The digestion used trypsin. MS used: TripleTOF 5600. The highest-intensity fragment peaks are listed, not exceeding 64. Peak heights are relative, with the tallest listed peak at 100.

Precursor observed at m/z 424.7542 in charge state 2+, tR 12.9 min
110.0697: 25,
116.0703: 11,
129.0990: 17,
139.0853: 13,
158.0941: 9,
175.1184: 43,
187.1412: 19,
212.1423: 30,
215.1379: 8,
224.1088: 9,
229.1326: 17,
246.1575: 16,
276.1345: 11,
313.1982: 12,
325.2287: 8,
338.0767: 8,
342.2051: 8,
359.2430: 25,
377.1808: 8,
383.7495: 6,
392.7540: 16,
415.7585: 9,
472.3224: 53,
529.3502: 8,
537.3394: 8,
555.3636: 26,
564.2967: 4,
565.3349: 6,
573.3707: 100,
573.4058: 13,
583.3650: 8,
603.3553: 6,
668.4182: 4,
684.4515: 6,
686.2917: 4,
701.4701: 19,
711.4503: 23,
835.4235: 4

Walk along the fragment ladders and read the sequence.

Neutral mass 847.494 Da (precursor m/z 424.7542, 2+).

From a start of water plus a proton (19.018), the y ions read from the C-terminal end:
y1 175.1184: +156.1006 = R
y2 246.1575: +71.0391 = A
y3 359.2430: +113.0855 = L/I
y4 472.3224: +113.0794 = L/I
y5 573.3707: +101.0483 = T
y6 701.4701: +128.0994 = K
The last y ion falls 147.03 short of MH+, which corresponds to M(+15.99)

In the b series, reading runs from the N-terminus and begins at a proton (1.007):
b2 276.1345: +275.1272 = a gap that fits F + Q, or K + M(+15.99) (order open)
b3 377.1808: +101.0463 = T
b5 603.3553: +226.1745 = tentatively L/I + L/I
End of the b ladder to MH+ - H2O: 227.14 = a gap that fits A + R, or L/I + N, or Q + V (order open)

The assignment is M[Oxidation]KTLIAR, and calculation gives its mass as 847.495 Da. The masses do not tell L from I, so that choice is not read from the ladders.

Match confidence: firm, 99%
Fragment ions: [(175.12, "y1"), (246.16, "y2"), (359.24, "y3"), (472.32, "y4"), (573.37, "y5"), (701.47, "y6"), (276.13, "b2"), (377.18, "b3"), (603.36, "b5"), (158.09, "y1-NH3"), (229.13, "y2-NH3"), (555.36, "y5-H2O"), (684.45, "y6-NH3"), (392.75, "p-CH4SO++"), (215.14, "int(TL)")]